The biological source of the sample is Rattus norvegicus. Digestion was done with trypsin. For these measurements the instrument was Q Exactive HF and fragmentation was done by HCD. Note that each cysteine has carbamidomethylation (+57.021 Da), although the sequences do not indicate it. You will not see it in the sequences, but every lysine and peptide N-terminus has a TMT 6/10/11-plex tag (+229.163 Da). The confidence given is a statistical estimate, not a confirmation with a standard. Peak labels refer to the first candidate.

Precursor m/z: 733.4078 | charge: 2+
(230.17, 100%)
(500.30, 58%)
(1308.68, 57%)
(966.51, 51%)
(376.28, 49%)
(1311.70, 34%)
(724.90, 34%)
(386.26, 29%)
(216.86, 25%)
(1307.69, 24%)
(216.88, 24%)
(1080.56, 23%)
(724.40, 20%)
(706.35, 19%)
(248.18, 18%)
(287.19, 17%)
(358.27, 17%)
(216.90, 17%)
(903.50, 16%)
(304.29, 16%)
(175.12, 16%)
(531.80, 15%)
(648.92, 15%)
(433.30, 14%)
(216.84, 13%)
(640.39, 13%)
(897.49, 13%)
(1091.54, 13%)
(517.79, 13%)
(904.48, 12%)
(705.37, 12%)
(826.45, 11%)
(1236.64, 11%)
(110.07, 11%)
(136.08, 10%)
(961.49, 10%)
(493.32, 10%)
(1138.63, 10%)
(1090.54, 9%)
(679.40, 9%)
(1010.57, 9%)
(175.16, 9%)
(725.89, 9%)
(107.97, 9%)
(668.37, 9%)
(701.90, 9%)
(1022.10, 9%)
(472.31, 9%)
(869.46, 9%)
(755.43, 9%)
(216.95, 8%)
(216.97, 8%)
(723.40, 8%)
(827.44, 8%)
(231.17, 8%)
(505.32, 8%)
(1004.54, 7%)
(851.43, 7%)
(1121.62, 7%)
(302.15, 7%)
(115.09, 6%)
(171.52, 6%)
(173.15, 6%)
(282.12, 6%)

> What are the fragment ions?
y1 +K at 376.28; y2 +E at 505.32; y5 +SNY at 869.46; y6 +P at 966.51; y7 +N at 1080.56; b1 +G at 287.19; b2 +V at 386.26; b3 +N at 500.30; b7 at 961.49; b8 +E at 1090.54; a2 at 358.27; a3 at 472.31; p-18^2+ at 724.40; p-17^2+ at 724.90; immonium Y at 136.08; tag ion at 230.17; tag ion 13C at 231.17

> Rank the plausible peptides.
* GVNPSNYEK - almost certain, 99%

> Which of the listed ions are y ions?
y1, y2, y5, y6 and y7.

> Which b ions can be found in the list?
b1, b2, b3, b7 and b8.